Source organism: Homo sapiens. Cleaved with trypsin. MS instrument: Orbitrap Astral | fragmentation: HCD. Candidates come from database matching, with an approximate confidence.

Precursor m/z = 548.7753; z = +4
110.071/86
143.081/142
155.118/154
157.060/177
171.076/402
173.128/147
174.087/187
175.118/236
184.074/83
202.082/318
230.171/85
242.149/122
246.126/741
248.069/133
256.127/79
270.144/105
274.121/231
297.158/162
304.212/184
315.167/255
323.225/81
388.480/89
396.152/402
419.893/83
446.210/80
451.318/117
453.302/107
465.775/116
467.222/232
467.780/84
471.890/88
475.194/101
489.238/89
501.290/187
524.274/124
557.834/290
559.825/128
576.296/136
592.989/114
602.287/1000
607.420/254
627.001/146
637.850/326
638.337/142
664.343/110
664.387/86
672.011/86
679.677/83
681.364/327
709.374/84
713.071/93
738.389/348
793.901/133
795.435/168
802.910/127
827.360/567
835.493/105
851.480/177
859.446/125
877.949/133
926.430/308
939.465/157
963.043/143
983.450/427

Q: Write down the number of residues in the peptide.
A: The peptide is 16 residues long.

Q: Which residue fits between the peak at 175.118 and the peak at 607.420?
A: Gap 432.302: lysine (K) with a TMTpro tag, residue mass 432.302.

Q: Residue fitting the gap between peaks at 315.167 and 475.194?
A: The separation is 160.027, consistent with cysteine (C) with carbamidomethylation at residue mass 160.031.

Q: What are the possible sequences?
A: NSLC(+57.02)IENSC(+57.02)IAAHDK(+304.21)R
Posterior probability: 0.99

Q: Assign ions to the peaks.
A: 738.389 -> y10++; 681.364 -> y9++; 637.850 -> y8++; 202.082 -> b2+; 557.834 -> y7++; 315.167 -> b3+; 607.420 -> y2+; 175.118 -> y1+; 501.290 -> y6++; 174.087 -> a2+; 304.212 -> y2++; 297.158 -> b3-H2O+; 939.465 -> y13++; 793.901 -> y11-H2O++; 802.910 -> y11++; 859.446 -> y12++; 465.775 -> y5++; 664.343 -> y14+++; 475.194 -> b4+; 110.071 -> Imm-H; 184.074 -> b2-H2O+

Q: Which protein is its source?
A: Transforming growth factor-beta-induced protein ig-h3 (TGFBI, Q15582), residues 470 to 485.